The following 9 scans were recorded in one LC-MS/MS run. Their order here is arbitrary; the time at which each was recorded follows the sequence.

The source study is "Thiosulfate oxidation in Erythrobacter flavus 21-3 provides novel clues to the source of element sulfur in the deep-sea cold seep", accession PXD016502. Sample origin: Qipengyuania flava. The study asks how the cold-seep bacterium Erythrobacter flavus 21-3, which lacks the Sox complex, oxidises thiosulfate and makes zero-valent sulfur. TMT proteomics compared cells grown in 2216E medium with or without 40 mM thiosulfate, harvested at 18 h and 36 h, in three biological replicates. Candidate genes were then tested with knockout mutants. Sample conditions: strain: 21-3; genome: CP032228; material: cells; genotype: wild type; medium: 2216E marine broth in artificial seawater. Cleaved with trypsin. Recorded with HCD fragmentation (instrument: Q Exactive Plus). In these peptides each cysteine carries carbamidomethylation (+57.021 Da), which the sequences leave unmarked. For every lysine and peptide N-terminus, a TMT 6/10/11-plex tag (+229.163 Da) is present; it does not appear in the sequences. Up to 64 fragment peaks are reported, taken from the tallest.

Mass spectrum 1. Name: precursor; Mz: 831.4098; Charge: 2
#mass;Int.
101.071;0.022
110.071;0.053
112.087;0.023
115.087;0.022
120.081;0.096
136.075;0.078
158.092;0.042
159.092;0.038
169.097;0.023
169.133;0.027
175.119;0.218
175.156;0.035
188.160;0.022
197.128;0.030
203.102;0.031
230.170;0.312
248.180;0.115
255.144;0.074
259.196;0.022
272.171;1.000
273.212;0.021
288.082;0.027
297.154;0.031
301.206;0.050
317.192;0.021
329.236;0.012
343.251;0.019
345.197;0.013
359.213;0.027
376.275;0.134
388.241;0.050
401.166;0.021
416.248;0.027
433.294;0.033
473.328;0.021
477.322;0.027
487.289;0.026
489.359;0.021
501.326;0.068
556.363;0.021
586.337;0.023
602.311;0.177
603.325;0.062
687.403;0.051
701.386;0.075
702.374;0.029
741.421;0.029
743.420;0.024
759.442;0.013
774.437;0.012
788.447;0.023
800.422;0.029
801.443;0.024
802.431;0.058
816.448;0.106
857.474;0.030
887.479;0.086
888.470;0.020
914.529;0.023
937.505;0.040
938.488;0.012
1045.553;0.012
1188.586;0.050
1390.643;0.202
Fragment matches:
y1 +R: 175.12
y2 +P: 272.17
b1 +A: 301.21
b2 +S: 388.24
b3 +L: 501.33
b4 +W: 687.40
b5 +E: 816.45
b6 +A: 887.48
b8 +WD: 1188.59
b10 +SD: 1390.64
y1-NH3: 158.09
y2-NH3: 255.14
a1: 273.21
a3: 473.33
a5: 788.45
Imm-R-NH3: 112.09
Imm-W: 159.09
intact tag: 230.17
Putative peptide: ASLWEAWDSDPR
Conf.: secure
Retention time: 28.0 min

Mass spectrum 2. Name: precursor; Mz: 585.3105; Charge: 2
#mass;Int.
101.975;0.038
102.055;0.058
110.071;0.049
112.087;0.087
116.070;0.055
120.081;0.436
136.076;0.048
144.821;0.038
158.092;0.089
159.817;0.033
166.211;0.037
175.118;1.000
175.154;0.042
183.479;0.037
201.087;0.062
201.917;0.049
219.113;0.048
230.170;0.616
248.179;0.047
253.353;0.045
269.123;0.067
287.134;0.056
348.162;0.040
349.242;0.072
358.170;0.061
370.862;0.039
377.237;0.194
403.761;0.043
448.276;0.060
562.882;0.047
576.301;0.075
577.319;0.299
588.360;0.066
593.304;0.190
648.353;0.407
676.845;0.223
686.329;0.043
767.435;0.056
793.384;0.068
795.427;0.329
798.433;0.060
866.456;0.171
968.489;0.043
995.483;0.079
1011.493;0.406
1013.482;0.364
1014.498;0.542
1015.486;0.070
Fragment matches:
y1 +R: 175.12
y5: 593.30
y7 +AE: 793.38
b1 +F: 377.24
b2 +A: 448.28
b3 +E: 577.32
b4 +A: 648.35
b5 +F: 795.43
b6 +A: 866.46
y1-NH3: 158.09
y2-NH3: 287.13
y3-NH3: 358.17
a1: 349.24
parent-H2O^2: 576.30
int. AE: 201.09
int. AF: 219.11
Imm-E: 102.06
Imm-R-NH3: 112.09
Imm-F: 120.08
intact tag: 230.17
Putative peptide: FAEAFAER
Conf.: secure
Retention time: 21.1 min

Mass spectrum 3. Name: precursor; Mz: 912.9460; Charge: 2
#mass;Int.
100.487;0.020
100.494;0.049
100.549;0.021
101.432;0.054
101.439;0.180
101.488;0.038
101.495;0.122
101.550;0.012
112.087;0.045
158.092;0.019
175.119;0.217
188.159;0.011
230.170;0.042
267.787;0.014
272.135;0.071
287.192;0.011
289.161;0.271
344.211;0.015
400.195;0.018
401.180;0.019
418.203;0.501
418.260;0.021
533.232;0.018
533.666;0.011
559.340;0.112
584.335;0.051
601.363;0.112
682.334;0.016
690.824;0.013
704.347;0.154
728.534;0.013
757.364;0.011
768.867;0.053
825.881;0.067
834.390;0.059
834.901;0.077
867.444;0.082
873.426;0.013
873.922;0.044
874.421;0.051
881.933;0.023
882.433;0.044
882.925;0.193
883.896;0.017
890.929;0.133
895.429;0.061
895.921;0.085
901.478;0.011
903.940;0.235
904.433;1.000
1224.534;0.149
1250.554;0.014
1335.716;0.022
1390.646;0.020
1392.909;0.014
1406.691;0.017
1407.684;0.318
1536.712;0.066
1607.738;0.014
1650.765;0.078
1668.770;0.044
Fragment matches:
y1 +R: 175.12
y2 +N: 289.16
y3 +E: 418.20
y4 +D: 533.23
y10: 1224.53
y11^2 +R: 690.82
b1 +G: 287.19
b2 +G: 344.21
b4 +TR: 601.36
b11: 1407.68
b11^2: 704.35
b12 +E: 1536.71
b12^2: 768.87
b13 +N: 1650.77
b13^2: 825.88
y1-NH3: 158.09
y2-NH3: 272.14
y3-H2O: 400.20
y3-NH3: 401.18
b4-NH3: 584.34
b7-NH3: 901.48
b11-NH3: 1390.65
parent-H2O^2: 903.94
parent-NH3^2: 904.43
Imm-R-NH3: 112.09
intact tag: 230.17
Putative peptide: GGTRPGYCITDENR
Conf.: secure
Retention time: 10.4 min

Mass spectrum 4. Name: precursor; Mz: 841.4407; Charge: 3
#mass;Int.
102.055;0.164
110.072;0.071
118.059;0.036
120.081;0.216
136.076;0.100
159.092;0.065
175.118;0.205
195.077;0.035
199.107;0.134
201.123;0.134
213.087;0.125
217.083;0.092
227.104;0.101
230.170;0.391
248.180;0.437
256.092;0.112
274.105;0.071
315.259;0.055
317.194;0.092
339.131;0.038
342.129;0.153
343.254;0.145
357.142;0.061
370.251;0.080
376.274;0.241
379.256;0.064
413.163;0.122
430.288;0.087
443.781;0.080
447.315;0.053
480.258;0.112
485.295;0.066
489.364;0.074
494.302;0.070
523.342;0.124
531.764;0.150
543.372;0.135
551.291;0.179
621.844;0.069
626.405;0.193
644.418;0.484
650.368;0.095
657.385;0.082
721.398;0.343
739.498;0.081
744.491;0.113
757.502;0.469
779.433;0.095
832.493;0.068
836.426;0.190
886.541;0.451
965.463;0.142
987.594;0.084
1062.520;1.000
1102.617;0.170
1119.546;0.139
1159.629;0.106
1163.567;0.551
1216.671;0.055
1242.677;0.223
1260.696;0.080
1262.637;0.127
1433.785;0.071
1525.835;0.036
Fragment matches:
y1 +R: 175.12
y3 +AA: 317.19
y4 +Y: 480.26
y5 +A: 551.29
y6 +V: 650.37
y7 +A: 721.40
y8 +D: 836.43
y9 +E: 965.46
y10 +P: 1062.52
y10^2: 531.76
y11 +T: 1163.57
y12 +V: 1262.64
b1 +L: 343.25
b2 +S: 430.29
b3 +L: 543.37
b4 +T: 644.42
b5 +I: 757.50
b6 +E: 886.54
b7 +T: 987.59
b8 +D: 1102.62
b9 +G: 1159.63
b10 +T: 1260.70
b4-H2O: 626.41
b5-H2O: 739.50
b10-H2O: 1242.68
a1: 315.26
int. TP: 199.11
int. SL: 201.12
int. TD: 217.08
int. PE: 227.10
int. TDG-H2O: 256.09
int. TDG: 274.11
int. PED: 342.13
int. PEDA: 413.16
Imm-E: 102.06
Imm-Y: 136.08
intact tag: 230.17
Putative peptide: LSLTIETDGTVTPEDAVAYAAR
Conf.: secure
Retention time: 28.6 min

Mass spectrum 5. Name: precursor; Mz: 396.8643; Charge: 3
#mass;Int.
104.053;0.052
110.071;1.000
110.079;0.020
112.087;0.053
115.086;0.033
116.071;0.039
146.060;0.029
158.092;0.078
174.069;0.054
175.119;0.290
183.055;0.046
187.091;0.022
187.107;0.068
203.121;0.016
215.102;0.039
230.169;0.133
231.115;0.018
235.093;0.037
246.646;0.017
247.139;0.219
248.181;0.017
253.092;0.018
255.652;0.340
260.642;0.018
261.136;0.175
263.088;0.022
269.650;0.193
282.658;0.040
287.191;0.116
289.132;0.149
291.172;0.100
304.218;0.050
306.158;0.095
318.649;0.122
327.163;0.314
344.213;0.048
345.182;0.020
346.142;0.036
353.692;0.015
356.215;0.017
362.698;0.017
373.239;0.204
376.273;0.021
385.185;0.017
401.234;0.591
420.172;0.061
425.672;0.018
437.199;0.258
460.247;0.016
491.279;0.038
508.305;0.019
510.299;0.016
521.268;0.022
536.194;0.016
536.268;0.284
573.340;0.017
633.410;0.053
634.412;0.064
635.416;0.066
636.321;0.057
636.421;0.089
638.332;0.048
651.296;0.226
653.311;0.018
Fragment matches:
y1 +R: 175.12
y2 +M: 306.16
y3 +M: 437.20
y4 +V: 536.27
y5 +D: 651.30
b1 +G: 287.19
b2 +N: 401.23
b3^2 +H: 269.65
b4^2 +D: 327.16
y1-NH3: 158.09
y2-NH3: 289.13
y3-NH3: 420.17
b3-NH3: 521.27
b3-H2O^2: 260.64
b3-NH3^2: 261.14
b4-NH3^2: 318.65
a2: 373.24
a3: 510.30
int. DV-CO: 187.11
int. VM-CO: 203.12
int. DV: 215.10
int. VM: 231.12
int. MM-CO: 235.09
int. HD: 253.09
int. MM: 263.09
int. DVM: 346.14
Imm-M: 104.05
Imm-H: 110.07
Imm-R-NH3: 112.09
intact tag: 230.17
Putative peptide: GNHDVMMR
Conf.: secure
Retention time: 8.0 min

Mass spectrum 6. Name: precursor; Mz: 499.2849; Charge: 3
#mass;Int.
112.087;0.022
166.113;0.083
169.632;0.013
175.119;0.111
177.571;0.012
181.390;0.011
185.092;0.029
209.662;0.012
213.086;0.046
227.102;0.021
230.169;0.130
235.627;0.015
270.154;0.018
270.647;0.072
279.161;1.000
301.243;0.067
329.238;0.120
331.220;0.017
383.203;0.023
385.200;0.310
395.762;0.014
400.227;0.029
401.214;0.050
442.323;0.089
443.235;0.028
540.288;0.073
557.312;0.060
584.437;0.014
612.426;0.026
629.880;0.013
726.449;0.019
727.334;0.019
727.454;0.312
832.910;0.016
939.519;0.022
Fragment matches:
y1 +R: 175.12
y2 +R: 331.22
y2^2: 166.11
y4 +PE: 557.31
y4^2: 279.16
y6^2 +PD: 385.20
b1 +V: 329.24
b2 +L: 442.32
b4 +GI: 612.43
b5 +D: 727.45
y3-NH3: 443.24
y4-NH3: 540.29
y4-H2O^2: 270.15
y4-NH3^2: 270.65
a1: 301.24
int. DP-CO: 185.09
int. DP: 213.09
int. PE: 227.10
int. PER: 383.20
Imm-R-NH3: 112.09
intact tag: 230.17
Putative peptide: VLGIDPDPERR
Conf.: secure
Retention time: 17.9 min

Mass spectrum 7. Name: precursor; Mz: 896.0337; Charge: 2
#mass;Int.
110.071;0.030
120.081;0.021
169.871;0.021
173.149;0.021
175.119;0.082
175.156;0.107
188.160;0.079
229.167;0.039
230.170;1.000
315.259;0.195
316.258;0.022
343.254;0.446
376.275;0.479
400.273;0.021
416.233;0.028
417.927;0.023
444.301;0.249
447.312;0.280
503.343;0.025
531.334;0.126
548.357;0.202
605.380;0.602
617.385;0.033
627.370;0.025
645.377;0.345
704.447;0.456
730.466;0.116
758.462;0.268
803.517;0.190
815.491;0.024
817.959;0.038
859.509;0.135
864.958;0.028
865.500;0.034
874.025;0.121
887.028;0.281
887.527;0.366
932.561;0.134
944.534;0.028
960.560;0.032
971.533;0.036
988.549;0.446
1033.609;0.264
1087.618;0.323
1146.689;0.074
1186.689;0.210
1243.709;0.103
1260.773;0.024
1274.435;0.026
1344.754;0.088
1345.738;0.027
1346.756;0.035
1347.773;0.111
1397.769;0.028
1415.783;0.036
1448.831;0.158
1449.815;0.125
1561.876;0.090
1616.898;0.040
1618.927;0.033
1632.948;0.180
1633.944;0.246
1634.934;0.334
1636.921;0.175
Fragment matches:
y1 +K: 376.28
y2 +A: 447.31
y3 +T: 548.36
y4 +G: 605.38
y5 +V: 704.45
y6 +V: 803.52
y7 +E: 932.56
y8 +T: 1033.61
y9 +L: 1146.69
y11 +SN: 1347.77
b1 +L: 343.25
b2 +T: 444.30
b3 +S: 531.33
b4 +N: 645.38
b5 +L: 758.46
b6 +T: 859.51
b7 +E: 988.55
b8 +V: 1087.62
b9 +V: 1186.69
b10 +G: 1243.71
b11 +T: 1344.75
b12 +A: 1415.78
b4-H2O: 627.37
b12-H2O: 1397.77
a1: 315.26
a3: 503.34
a4: 617.39
a5: 730.47
a7: 960.56
parent-H2O^2: 887.03
parent-NH3^2: 887.53
intact tag: 230.17
Putative peptide: LTSNLTEVVGTAK
Conf.: secure
Retention time: 23.9 min

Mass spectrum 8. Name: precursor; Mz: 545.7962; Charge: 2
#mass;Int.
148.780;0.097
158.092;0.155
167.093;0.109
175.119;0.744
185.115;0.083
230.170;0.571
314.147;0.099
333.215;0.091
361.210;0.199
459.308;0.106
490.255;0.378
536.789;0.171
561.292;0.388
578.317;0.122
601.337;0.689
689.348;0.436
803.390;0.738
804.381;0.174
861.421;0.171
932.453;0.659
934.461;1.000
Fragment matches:
y1 +R: 175.12
y5: 601.34
b1 +M: 361.21
b2 +E: 490.26
b3 +A: 561.29
b4 +Q: 689.35
b5 +N: 803.39
y1-NH3: 158.09
a1: 333.22
parent-H2O^2: 536.79
int. AQN: 314.15
intact tag: 230.17
Putative peptide: MEAQNIR
Conf.: secure
Retention time: 11.0 min

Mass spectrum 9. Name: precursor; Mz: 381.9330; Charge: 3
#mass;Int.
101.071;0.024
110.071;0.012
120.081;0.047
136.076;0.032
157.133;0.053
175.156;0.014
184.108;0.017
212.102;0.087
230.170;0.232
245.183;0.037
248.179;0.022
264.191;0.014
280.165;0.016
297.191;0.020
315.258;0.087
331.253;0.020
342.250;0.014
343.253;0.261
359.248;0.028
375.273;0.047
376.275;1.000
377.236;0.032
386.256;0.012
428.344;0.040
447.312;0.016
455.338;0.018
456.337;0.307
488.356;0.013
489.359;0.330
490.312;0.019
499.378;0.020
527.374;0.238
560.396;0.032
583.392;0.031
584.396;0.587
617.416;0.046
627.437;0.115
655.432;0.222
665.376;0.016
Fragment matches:
y1 +K: 376.28
y2 +L: 489.36
y2^2: 245.18
y3 +A: 560.40
y4 +G: 617.42
b1 +L: 343.25
b2 +L: 456.34
b3 +A: 527.37
b4 +G: 584.40
b5 +A: 655.43
y1-NH3: 359.25
a1: 315.26
a2: 428.34
a3: 499.38
a5: 627.44
intact tag: 230.17
Putative peptide: LLAGALK
Conf.: secure
Retention time: 23.4 min